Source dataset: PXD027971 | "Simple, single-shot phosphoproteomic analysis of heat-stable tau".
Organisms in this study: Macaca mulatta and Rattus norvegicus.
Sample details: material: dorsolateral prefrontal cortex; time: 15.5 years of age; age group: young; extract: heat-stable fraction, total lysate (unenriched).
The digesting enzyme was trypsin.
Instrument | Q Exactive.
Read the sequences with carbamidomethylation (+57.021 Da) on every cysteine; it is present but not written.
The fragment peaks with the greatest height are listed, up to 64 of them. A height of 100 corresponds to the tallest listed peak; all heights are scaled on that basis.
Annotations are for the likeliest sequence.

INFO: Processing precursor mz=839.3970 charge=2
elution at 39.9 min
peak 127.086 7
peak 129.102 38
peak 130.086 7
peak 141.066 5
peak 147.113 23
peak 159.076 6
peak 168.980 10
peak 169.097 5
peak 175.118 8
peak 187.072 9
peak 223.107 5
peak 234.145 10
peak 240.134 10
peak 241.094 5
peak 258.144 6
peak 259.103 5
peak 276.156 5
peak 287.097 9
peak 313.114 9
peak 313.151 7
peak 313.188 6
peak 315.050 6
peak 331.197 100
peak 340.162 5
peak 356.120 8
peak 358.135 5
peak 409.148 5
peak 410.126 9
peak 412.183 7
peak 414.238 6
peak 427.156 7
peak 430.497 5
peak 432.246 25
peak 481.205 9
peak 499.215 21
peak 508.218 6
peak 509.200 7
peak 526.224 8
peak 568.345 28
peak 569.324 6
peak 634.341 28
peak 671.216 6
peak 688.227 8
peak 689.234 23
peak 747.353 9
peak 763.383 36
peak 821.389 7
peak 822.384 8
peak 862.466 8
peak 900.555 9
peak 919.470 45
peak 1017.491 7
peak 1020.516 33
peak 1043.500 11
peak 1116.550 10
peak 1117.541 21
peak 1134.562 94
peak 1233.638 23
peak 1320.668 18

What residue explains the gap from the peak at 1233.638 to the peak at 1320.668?
The peaks are 87.030 apart, matching serine (S) with residue mass 87.032.

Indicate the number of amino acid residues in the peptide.
17 residues long.

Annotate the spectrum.
y_3 = 331.197; y_11 = 1134.562; y_9 = 919.470; y_1-18 = 129.102; y_7 = 763.383; y_10 = 1020.516; y_6 = 634.341; y_4 = 432.246; y_1 = 147.113; y_12 = 1233.638; y_11-17 = 1117.541; y_13 = 1320.668; y_11-18 = 1116.550; int. TGV-18 = 240.134; y_2 = 234.145; b_2 = 187.072; int. DGN = 287.097; b_6-18 = 526.224; y_1-17 = 130.086; b_5-18 = 427.156; int. TGV = 258.144; a_2 = 159.076; y_3-18 = 313.188; y_4-18 = 414.238; b_4 = 358.135; int. GNS = 259.103; int. GNS-18 = 241.094

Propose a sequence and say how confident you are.
1. ADGNSVNTGVETTTPSK 99%